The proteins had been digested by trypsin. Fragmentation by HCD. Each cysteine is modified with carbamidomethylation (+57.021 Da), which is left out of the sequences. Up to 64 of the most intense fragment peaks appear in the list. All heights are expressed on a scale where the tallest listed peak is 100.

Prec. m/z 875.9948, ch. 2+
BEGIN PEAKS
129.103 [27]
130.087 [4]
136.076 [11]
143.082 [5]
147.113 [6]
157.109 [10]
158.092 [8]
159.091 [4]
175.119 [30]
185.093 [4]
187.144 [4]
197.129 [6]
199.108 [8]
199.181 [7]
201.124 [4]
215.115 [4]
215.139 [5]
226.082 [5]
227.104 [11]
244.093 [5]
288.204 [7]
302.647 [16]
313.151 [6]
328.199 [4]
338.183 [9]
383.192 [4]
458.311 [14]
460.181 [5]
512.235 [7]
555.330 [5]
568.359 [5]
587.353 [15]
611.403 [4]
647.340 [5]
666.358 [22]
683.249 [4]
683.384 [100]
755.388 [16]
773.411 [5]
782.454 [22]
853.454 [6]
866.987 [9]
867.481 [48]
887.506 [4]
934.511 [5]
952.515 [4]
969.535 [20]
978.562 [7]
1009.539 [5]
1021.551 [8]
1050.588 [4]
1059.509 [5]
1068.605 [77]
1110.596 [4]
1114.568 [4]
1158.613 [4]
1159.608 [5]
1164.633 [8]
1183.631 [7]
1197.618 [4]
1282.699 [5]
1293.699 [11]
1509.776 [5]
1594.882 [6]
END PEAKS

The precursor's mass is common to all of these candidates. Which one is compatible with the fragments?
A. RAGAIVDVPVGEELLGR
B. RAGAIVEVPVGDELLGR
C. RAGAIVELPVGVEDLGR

Candidate A. Matching b and y ions: 16 for A, 10 for B and 5 for C.

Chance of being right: 99%
Assigned peaks: 157.109 is y1-H2O | 158.092 is y1-NH3 | 175.119 is y1 | 197.129 is int VP | 215.115 is y2-NH3 | 328.199 is y3-NH3 | 383.192 is int PVGE | 458.311 is y4 | 512.235 is int PVGEE | 568.359 is b6 | 587.353 is y5 | 647.340 is b13++ | 666.358 is b7-NH3 | 683.384 is b7 | 773.411 is y7 | 782.454 is b8 | 866.987 is p-H2O++ | 867.481 is p-NH3++ | 952.515 is y9-NH3 | 969.535 is y9 | 978.562 is b10 | 1050.588 is y10-H2O | 1068.605 is y10 | 1164.633 is b12 | 1183.631 is y11 | 1282.699 is y12 | 1293.699 is b13 | 1594.882 is y16